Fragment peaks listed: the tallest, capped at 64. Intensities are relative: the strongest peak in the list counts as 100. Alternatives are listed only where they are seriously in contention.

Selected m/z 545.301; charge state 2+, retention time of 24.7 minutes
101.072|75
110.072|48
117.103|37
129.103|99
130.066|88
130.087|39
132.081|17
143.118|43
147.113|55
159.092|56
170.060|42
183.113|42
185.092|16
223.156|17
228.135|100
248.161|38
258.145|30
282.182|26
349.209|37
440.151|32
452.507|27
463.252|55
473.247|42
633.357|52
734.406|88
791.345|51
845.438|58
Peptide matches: {"GAVQTGINTTK": "confident"}
Formula: C45H80N14O17
Theoretical neutral mass: 1088.5826 Da
Backbone bonds with an ion: 7 of 10
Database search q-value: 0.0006
Protein: Perilipin-4 (PLIN4, A0A3Q2LFC7)
Measured neutral mass: 1088.587 Da
Stretches of unproven order: G1-V3, G6-I7
Assigned peaks:
101.072|75 "a(2)"
110.072|48 "?"
117.103|37 "?"
129.103|99 "y(1)-H2O"
130.066|88 "?"
130.087|39 "y(1)-NH3"
132.081|17 "?"
143.118|43 "?"
147.113|55 "y(1)"
159.092|56 "?"
170.060|42 "?"
183.113|42 "?"
185.092|16 "?"
223.156|17 "?"
228.135|100 "b(3)"
248.161|38 "y(2)"
258.145|30 "?"
282.182|26 "?"
349.209|37 "y(3)"
440.151|32 "?"
452.507|27 "?"
463.252|55 "y(4)"
473.247|42 "?"
633.357|52 "y(6)"
734.406|88 "y(7)"
791.345|51 "?"
845.438|58 "y(8)-NH3"

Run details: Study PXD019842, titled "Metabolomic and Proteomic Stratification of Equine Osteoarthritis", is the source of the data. The sample was obtained from Equus caballus. Sample conditions: material: synovial fluid; extract: ProteoMiner depleted. Enzyme used for proteolysis: trypsin. The mass spectrometer used for acquisition was Q Exactive.